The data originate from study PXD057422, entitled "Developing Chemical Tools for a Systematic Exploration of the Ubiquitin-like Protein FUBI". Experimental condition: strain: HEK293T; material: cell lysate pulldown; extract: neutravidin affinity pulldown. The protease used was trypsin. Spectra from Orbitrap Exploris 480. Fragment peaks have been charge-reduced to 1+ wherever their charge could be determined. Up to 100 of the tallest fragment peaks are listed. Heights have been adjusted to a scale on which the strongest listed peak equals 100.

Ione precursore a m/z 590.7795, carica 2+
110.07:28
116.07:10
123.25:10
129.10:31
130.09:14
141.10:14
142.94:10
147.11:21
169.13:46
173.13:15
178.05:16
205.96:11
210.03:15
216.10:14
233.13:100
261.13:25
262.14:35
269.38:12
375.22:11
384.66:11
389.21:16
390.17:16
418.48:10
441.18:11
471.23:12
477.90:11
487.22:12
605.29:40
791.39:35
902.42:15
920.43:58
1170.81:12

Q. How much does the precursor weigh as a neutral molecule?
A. That works out to 1179.544 Da: (m/z − 1.00728) × 2.

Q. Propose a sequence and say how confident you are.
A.
  M(ox)IESVTDNQK, probability 99%

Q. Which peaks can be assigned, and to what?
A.
147.11 y1 +K
389.21 y3 +NQ
605.29 y5 +TD
791.39 y7 +SV
920.43 y8 +E
261.13 b2 +M(ox)I
390.17 b3 +E
129.10 y1-18
130.09 y1-17
487.22 y4-17
902.42 y8-18
233.13 a2

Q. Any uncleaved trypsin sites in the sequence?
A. No.

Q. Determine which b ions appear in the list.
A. b2 and b3.